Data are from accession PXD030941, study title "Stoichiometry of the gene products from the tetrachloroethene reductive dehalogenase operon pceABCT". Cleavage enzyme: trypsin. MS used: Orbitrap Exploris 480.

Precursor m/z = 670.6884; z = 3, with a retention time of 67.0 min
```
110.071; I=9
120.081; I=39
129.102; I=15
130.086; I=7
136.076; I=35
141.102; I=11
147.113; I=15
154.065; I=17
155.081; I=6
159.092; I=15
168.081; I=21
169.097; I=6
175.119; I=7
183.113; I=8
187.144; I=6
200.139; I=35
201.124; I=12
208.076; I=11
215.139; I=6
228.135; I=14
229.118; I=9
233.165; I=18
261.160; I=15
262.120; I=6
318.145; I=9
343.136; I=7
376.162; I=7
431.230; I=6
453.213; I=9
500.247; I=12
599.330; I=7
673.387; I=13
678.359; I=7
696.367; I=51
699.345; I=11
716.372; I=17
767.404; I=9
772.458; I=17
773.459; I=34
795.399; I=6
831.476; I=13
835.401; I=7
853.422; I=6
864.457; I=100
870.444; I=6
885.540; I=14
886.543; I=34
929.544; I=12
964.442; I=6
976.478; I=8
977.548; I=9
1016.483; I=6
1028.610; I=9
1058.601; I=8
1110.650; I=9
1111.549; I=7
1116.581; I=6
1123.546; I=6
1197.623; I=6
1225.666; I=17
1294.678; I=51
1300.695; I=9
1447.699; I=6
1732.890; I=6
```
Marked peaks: 110.071 is imm H; 120.081 is imm F; 129.102 is y(1)-H2O; 130.086 is y(1)-NH3; 136.076 is imm Y; 141.102 is PA-CO internal; 147.113 is y(1); 155.081 is PG internal; 169.097 is PA internal; 200.139 is a(2); 228.135 is b(2); 233.165 is LF-CO internal; 261.160 is LF internal; 262.120 is FN internal; 318.145 is PGY internal; 376.162 is FNN internal; 431.230 is LPGY internal; 500.247 is y(4); 678.359 is y(6)-H2O; 696.367 is y(6); 699.345 is b(6)-NH3; 716.372 is b(6); 767.404 is y(7); 853.422 is b(8)-NH3; 864.457 is y(8); 870.444 is b(8); 977.548 is y(9); 1016.483 is b(9)-NH3; 1197.623 is y(11); 1294.678 is y(12)
Candidate: NLFNNLPGYLPAPVHTDK
Probability: 99%
Chemical formula: C93H140N24O26
Monoisotopic mass: 2009.0371 Da
Error: +3.1 ppm
Share of listed intensity explained: 59%
Bond coverage: 10 of 17
Stretches of unproven order: N1-L2, F3-L6, P13-V14, H15-D17